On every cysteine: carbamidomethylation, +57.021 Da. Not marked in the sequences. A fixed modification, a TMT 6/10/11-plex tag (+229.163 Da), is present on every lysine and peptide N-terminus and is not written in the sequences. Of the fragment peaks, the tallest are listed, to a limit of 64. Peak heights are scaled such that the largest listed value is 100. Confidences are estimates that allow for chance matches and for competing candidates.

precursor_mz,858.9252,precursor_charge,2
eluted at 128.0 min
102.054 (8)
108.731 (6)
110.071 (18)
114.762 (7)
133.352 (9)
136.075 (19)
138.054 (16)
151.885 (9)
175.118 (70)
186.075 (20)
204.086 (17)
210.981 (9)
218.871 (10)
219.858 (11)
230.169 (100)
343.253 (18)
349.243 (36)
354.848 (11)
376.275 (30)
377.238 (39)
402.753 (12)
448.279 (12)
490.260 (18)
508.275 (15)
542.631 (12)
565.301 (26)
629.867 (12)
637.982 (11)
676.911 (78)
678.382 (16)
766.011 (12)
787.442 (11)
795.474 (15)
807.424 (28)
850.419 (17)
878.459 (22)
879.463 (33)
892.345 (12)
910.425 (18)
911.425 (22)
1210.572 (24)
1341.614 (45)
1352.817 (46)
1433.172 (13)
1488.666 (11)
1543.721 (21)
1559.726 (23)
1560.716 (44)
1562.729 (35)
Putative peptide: FMGIEAYGESIDR
Est. probability: 0.99
PTMs: only the fixed ones | Formula: C73[13C]4H118N17[15N]O24S | Matched intensity: 37% | Measured neutral mass: 1715.836 Da | Order taken from the database: Y7-E9, S10-D12
Fragment ions:
  175.12 y1 +R
  490.26 y4 +SID
  910.43 y8
  377.24 b1 +F
  508.28 b2 +M
  565.30 b3 +G
  678.38 b4 +I
  807.42 b5 +E
  878.46 b6 +A
  349.24 a1
  102.05 imm(E)
  136.08 imm(Y)
  230.17 whole tag

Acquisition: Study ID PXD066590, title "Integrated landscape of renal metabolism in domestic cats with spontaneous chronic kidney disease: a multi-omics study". Taxon: Felis catus. Protein cleavage by trypsin. Measurements were performed with Orbitrap Fusion Lumos as the instrument.